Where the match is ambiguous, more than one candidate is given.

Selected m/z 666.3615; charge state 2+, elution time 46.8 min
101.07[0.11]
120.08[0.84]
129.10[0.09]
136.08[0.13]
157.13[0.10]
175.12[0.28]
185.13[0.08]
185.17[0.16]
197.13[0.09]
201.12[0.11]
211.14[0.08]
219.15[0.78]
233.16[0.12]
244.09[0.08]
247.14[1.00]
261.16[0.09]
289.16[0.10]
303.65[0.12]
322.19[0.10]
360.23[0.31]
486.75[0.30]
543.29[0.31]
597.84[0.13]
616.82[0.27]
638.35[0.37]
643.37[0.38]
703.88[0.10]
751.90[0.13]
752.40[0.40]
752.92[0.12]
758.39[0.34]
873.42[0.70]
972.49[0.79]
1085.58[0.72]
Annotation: Imm-F (120.08) | AL-CO internal (157.13) | y1 (175.12) | AL internal (185.13) | a2 (219.15) | FL-CO internal (233.16) | b2 (247.14) | FL internal (261.16) | y2 (322.19) | b3 (360.23) | y8 2+ (486.75) | y9 2+ (543.29) | y10 2+ (616.82) | y5 (643.37) | y6 (758.39) | y7 (873.42) | y8 (972.49) | y9 (1085.58)
Proposed peptide: VFLVDDHALFR
Match probability: 99%
Alternatives: none
Molecular formula: C63H94N16O16
Calculated monoisotopic mass: 1330.7034 Da
Error: +3.8 ppm
Explained intensity: 76%
From protein: Two-component system response regulator (RAM_04025, A0A9R0NRG2)
Species: Amycolatopsis mediterranei
Precursor neutral mass: 1330.708 Da
Order not shown by the fragments: H7-L9

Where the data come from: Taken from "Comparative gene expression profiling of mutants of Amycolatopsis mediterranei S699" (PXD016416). In terms of species, the sample is from Amycolatopsis mediterranei S699. Sample conditions: material: cells. The proteins were cleaved with trypsin. Mass spectrometer: Q Exactive.